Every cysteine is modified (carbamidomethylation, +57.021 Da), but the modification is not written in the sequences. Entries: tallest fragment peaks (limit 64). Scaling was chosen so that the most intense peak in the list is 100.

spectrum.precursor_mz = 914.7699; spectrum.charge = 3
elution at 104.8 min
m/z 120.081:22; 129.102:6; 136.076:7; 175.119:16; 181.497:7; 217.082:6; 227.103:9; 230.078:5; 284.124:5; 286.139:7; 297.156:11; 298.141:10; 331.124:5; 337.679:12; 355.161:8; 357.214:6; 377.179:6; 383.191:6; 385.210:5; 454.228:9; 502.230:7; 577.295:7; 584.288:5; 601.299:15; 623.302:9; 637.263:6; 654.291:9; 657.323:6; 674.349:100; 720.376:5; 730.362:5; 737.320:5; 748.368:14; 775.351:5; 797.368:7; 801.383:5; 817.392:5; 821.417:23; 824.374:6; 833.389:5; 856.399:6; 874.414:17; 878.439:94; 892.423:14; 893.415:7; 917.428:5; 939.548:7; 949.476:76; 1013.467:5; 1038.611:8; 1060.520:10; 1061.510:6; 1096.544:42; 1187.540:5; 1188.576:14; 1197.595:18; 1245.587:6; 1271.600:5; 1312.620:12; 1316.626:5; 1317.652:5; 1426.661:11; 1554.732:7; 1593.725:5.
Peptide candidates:
- VGPEAFFGSPAQGANDTFAGFPSLSDR: 0.99
Mass error: +5.7 ppm
Cleavages seen: 19 of 26
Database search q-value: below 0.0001
Protein match: Leucine rich repeat protein (TGME49_313370, A0A125YQX7)
Species: Toxoplasma gondii
Measured neutral mass: 2741.288 Da
Matched peaks: {"Imm-F": 120.08, "a2": 129.10, "y1": 175.12, "DT internal": 217.08, "PE internal": 227.10, "ND internal": 230.08, "GPE internal": 284.12, "PAQ internal": 297.16, "PEA internal": 298.14, "NDT internal": 331.12, "y6++": 337.68, "GPEA internal": 355.16, "y3": 377.18, "b4": 383.19, "PSLS internal": 385.21, "b5": 454.23, "y5": 577.30, "b6": 601.30, "y6-NH3": 657.32, "y6": 674.35, "a7": 720.38, "b7-H2O": 730.36, "b7": 748.37, "y7": 821.42, "y16-NH3++": 833.39, "b9-H2O": 874.41, "y8": 878.44, "b9": 892.42, "y18-NH3++": 917.43, "y9": 949.48, "b11": 1060.52, "y10": 1096.54, "b12": 1188.58, "y11": 1197.60, "b13": 1245.59, "y12": 1312.62, "b14": 1316.63, "y13": 1426.66, "y15": 1554.73}

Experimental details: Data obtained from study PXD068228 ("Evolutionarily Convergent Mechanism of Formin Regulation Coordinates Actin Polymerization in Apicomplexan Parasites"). Species: Toxoplasma gondii ME49. Experimental condition: strain: ME49; extract: in-gel tryptic digest. Proteins were proteolysed with trypsin. Spectra from Orbitrap Eclipse.